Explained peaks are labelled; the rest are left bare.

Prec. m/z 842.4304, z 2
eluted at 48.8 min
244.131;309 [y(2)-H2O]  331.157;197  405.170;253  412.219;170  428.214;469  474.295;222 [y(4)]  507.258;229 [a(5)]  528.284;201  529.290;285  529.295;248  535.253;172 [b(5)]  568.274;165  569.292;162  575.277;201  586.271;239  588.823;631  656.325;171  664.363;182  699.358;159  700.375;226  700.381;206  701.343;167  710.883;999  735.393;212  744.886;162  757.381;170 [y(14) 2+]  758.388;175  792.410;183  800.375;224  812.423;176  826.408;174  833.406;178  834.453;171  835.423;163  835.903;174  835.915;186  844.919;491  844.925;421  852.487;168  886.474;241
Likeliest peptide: AVNYSGAGTIEFLVDK
Match confidence: 0.60
Alternative assignments: anything else, 0.40
Measured neutral mass: 1682.846 Da

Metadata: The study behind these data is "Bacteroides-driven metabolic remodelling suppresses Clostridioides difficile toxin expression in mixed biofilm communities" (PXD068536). Source species: Phocaeicola dorei CL02T00C15. Experimental condition: strain: CL02T00C15; medium: SAB+ broth. Peptides were generated by digestion with trypsin. The peptides were measured on timsTOF Pro.